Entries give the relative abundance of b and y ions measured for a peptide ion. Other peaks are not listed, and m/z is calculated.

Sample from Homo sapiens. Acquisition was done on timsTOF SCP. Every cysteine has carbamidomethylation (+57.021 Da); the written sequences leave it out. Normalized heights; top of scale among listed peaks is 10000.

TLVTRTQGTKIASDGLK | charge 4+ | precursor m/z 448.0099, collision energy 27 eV
1. 260.197	9033 (y_2+)
2. 317.218	1774 (y_3+)
3. 432.245	10000 (y_4+)
4. 519.277	1451 (y_5+)
5. 590.314	5000 (y_6+)
6. 635.878	1451 (b_12++)
7. 703.398	7095 (y_7+)
8. 738.412	9839 (y_14++)
9. 831.493	10000 (y_8+)
10. 857.484	8066 (b_8+)

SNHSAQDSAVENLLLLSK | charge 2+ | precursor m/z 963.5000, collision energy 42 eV
1. 234.145	5156 (y_2+)
2. 339.141	1031 (b_3+)
3. 347.229	5361 (y_3+)
4. 426.173	2681 (b_4+)
5. 460.313	6289 (y_4+)
6. 497.210	5054 (b_5+)
7. 625.269	10000 (b_6+)
8. 740.296	6802 (b_7+)
9. 800.524	4639 (y_7+)
10. 827.328	8662 (b_8+)
11. 898.365	5156 (b_9+)
12. 997.433	928 (b_10+)
13. 1186.704	2166 (y_11+)

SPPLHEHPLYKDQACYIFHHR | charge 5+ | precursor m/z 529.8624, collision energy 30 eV
1. 312.178	6074 (y_2+)
2. 355.198	10000 (y_5++)
3. 449.237	5825 (y_3+)
4. 516.745	7471 (y_7++)
5. 586.298	3545 (b_10++)
6. 596.305	7720 (y_4+)
7. 616.293	3672 (y_9++)
8. 709.389	4050 (y_5+)
9. 798.389	6836 (b_7+)
10. 872.453	4810 (y_6+)
11. 1103.520	4558 (y_8+)

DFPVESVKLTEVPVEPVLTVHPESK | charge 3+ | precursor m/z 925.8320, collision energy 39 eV
1. 234.145	5918 (y_2+)
2. 263.103	5000 (b_2+)
3. 360.155	6167 (b_3+)
4. 363.187	1083 (y_3+)
5. 399.211	3083 (y_7++)
6. 455.753	6831 (y_8++)
7. 459.224	1833 (b_4+)
8. 460.240	6333 (y_4+)
9. 553.814	6748 (y_10++)
10. 588.266	4333 (b_5+)
11. 597.299	7666 (y_5+)
12. 618.335	4167 (y_11++)
13. 623.322	6167 (b_11++)
14. 672.856	6084 (b_12++)
15. 675.298	4084 (b_6+)
16. 696.367	2084 (y_6+)
17. 716.396	8584 (y_13++)
18. 721.382	3750 (b_13++)
19. 765.930	4500 (y_14++)
20. 770.917	4333 (b_14++)
21. 774.367	4751 (b_7+)
22. 797.415	10000 (y_7+)
23. 835.438	2167 (b_15++)
24. 902.462	2084 (b_8+)
25. 910.499	3000 (y_8+)
26. 1001.565	5835 (y_18++)
27. 1009.568	3250 (y_9+)
28. 1015.546	917 (b_9+)
29. 1106.620	5752 (y_10+)
30. 1116.594	4500 (b_10+)
31. 1159.136	3833 (y_21++)
32. 1235.663	750 (y_11+)
33. 1245.636	750 (b_11+)
34. 1344.705	2167 (b_12+)
35. 1431.784	2417 (y_13+)

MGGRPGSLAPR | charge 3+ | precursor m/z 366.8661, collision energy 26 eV
1. 272.172	5957 (y_2+)
2. 343.209	4158 (y_3+)
3. 349.203	5059 (y_7++)
4. 402.192	4495 (b_4+)
5. 427.254	10000 (y_8++)
6. 484.275	9551 (y_10++)
7. 543.325	1124 (y_5+)
8. 600.346	2698 (y_6+)
9. 697.399	1011 (y_7+)

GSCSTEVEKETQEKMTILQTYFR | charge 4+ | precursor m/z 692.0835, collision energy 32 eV
1. 305.091	2439 (b_3+)
2. 322.187	610 (y_2+)
3. 357.682	7134 (y_5++)
4. 414.224	3416 (y_6++)
5. 485.251	5181 (y_3+)
6. 493.171	3779 (b_5+)
7. 586.298	10000 (y_4+)
8. 650.858	3962 (y_10++)
9. 714.357	5244 (y_5+)
10. 715.379	2561 (y_11++)
11. 827.441	2195 (y_6+)
12. 894.453	4023 (y_14++)
13. 940.525	3660 (y_7+)
14. 1041.573	2683 (y_8+)